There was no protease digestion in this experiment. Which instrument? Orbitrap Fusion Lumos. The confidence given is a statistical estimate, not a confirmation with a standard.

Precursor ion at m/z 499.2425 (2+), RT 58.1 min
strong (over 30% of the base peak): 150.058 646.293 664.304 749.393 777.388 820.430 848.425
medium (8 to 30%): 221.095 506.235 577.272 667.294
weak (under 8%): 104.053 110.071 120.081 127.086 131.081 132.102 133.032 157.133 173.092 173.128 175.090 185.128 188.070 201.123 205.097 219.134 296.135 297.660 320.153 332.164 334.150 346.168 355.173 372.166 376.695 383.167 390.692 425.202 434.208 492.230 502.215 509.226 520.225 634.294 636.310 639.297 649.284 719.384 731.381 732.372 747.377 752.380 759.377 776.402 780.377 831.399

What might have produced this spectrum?
RAYDASLAM
Match confidence: 99%

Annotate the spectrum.
150.058 = y1 | 221.095 = y2 | 506.235 = b4 | 577.272 = b5 | 664.304 = b6 | 777.388 = b7 | 848.425 = b8 | 646.293 = b6-H2O | 759.377 = b7-H2O | 831.399 = b8-NH3 | 636.310 = a6 | 749.393 = a7 | 820.430 = a8 | 157.133 = int LA-CO | 173.128 = int SL-CO | 185.128 = int LA | 201.123 = int SL | 104.053 = immonium M

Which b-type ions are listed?
b4, b5, b6, b7 and b8.

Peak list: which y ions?
y1 and y2.